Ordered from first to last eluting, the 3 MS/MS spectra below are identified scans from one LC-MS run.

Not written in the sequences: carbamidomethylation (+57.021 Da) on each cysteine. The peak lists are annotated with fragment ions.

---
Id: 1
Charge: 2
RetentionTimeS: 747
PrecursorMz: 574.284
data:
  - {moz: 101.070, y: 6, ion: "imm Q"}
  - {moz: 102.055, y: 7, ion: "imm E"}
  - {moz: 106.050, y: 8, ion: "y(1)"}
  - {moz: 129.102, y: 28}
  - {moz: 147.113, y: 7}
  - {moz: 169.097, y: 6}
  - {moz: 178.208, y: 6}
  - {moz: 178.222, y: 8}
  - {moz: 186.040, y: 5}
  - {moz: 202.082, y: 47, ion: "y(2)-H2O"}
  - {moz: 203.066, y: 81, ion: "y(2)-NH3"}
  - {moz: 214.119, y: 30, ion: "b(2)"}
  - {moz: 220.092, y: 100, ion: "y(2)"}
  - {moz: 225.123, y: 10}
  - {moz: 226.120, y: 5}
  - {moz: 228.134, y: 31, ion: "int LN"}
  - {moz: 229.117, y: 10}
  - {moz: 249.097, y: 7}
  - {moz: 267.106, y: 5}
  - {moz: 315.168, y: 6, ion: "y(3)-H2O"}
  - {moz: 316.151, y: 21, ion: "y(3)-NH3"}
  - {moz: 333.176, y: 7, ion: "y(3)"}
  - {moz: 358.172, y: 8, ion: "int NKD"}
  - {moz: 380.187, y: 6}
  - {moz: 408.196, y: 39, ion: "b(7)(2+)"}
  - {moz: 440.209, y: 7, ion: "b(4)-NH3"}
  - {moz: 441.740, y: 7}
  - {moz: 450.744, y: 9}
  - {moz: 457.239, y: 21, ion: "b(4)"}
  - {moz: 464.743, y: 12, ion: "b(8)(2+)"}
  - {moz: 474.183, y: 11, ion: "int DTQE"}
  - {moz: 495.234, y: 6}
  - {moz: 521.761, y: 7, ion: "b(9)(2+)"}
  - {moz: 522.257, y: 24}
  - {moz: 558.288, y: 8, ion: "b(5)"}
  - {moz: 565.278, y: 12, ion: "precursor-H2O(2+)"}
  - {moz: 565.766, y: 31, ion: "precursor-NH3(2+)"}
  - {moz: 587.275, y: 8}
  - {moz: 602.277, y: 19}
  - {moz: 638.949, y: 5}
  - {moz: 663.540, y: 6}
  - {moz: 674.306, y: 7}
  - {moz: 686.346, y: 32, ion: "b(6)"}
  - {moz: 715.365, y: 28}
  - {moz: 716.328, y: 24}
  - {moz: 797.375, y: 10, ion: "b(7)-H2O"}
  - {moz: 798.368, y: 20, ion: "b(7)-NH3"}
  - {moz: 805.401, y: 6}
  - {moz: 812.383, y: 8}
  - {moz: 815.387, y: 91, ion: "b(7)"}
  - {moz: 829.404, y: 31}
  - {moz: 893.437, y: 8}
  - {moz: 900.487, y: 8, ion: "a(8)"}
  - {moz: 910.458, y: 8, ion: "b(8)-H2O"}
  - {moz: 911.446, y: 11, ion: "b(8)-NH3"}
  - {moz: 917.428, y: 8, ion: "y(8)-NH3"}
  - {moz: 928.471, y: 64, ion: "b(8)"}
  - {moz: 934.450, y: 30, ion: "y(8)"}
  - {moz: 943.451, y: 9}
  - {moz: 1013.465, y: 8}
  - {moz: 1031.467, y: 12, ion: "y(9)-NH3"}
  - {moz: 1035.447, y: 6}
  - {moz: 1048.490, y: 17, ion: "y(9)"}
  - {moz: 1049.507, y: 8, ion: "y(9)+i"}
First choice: VNKDTQELNS - secure, 99%
Calculated monoisotopic mass: 1146.5517 Da

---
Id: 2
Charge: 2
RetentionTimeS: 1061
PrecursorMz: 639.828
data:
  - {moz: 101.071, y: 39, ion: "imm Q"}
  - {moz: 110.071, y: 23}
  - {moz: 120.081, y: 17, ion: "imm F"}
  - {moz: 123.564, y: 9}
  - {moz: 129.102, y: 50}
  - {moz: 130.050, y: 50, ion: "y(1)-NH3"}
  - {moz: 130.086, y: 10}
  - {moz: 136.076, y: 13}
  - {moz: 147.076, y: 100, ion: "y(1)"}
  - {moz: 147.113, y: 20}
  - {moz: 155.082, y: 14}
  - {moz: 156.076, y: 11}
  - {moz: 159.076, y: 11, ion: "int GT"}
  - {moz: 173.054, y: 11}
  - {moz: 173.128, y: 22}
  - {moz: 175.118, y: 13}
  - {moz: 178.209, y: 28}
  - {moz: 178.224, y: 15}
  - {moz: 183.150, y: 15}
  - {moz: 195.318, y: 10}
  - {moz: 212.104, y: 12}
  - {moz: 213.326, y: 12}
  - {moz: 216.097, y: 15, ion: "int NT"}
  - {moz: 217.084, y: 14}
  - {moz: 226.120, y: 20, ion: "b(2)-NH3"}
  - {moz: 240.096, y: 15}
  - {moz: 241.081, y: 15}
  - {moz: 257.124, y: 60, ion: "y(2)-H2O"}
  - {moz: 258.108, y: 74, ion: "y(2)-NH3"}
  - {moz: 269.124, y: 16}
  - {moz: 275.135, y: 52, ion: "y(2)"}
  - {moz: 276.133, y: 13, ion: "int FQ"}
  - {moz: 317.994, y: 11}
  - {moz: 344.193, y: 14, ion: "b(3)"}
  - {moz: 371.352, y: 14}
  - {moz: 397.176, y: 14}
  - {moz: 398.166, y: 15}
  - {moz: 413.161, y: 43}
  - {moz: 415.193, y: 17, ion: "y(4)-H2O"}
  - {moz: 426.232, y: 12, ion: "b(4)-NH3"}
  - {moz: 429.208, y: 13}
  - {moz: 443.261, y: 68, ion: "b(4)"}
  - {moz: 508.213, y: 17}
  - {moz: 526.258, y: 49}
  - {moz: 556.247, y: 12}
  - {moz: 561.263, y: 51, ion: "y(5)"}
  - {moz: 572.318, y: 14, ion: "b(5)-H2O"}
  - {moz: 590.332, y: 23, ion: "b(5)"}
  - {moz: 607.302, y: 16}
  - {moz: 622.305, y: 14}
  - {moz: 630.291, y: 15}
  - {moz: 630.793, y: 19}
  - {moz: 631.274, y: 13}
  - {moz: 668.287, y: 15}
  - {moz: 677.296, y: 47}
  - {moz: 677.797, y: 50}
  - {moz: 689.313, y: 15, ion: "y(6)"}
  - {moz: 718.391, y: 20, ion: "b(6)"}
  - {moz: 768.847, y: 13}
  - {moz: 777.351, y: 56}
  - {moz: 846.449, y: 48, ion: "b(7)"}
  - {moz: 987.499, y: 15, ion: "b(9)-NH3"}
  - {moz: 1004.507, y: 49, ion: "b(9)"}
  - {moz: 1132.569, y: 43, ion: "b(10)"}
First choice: KNTVFQQGTQQ - secure, 99%
Calculated monoisotopic mass: 1277.6364 Da

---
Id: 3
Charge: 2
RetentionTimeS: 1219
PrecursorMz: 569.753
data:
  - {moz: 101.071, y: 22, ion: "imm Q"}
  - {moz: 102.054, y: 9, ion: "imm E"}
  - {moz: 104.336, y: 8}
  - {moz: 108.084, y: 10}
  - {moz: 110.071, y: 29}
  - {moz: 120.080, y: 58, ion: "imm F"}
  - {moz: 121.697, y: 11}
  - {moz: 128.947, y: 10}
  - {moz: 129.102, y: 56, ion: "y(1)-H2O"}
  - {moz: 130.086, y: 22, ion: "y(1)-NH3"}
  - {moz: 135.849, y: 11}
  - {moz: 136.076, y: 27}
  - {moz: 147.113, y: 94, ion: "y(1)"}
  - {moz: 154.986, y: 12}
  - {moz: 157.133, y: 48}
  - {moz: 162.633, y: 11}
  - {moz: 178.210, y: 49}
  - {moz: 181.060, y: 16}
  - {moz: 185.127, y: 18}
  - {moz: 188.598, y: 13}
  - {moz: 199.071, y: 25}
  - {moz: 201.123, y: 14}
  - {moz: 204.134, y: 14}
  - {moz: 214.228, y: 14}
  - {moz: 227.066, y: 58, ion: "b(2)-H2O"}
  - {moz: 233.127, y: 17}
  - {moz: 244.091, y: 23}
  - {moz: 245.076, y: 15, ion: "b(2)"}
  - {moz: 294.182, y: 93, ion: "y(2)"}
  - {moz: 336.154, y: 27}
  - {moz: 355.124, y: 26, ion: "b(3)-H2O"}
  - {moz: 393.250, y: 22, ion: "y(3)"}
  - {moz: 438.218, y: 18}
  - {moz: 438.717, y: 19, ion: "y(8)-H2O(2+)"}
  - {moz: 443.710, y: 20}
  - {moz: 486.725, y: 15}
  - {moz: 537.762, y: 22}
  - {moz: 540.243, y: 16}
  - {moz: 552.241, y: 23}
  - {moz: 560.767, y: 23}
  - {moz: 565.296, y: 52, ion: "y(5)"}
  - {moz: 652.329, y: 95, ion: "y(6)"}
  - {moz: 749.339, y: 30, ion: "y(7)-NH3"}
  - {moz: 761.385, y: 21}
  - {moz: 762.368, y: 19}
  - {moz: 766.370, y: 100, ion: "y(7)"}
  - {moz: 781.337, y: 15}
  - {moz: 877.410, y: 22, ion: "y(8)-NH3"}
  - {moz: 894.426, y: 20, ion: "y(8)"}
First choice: DEQNSGDVFK - secure, 99%
Calculated monoisotopic mass: 1137.4938 Da

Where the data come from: Sample conditions: run type: standard; material: synthetic tryptic peptide pool. Fragmentation: HCD; instrument: Orbitrap Fusion ETD. Sample: chemically synthesised peptides.